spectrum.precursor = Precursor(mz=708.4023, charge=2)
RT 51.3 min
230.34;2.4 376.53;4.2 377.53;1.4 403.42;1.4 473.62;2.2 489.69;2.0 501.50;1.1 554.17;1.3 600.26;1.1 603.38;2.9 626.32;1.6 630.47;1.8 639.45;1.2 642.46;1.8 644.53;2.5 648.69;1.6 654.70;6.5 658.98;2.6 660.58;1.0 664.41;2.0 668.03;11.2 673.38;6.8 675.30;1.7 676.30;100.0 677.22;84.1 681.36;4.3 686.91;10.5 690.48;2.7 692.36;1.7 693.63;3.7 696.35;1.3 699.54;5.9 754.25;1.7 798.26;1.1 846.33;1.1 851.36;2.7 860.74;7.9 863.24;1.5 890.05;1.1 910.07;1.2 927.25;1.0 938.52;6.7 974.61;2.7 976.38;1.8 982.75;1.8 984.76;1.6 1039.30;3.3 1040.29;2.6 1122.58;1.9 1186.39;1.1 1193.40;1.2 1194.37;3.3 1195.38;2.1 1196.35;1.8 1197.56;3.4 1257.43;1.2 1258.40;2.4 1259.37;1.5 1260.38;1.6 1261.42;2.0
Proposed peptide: (+229.16)-M(+15.99)TSFTNLK(+229.16) (90%)
Elemental formula: C57[13C]8H108N12[15N]2O18S; Theoretical neutral mass: 1414.7896 Da; Bonds covered: 3 of 7; Protein match: Ras-related protein Rab-33A (RAB33A, Q14088); Residues: 122-129; Measured neutral mass: 1414.790 Da
Annotation: 603.38 = y3 | 851.36 = y5 | 938.52 = y6 | 699.54 = p-18^2+

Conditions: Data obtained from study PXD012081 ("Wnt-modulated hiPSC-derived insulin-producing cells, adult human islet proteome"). The sample under study is from Homo sapiens. Cleavage enzyme: trypsin. How were the spectra acquired? On Orbitrap Fusion, using CID. The fragment scans are low resolution (about ±0.5 m/z).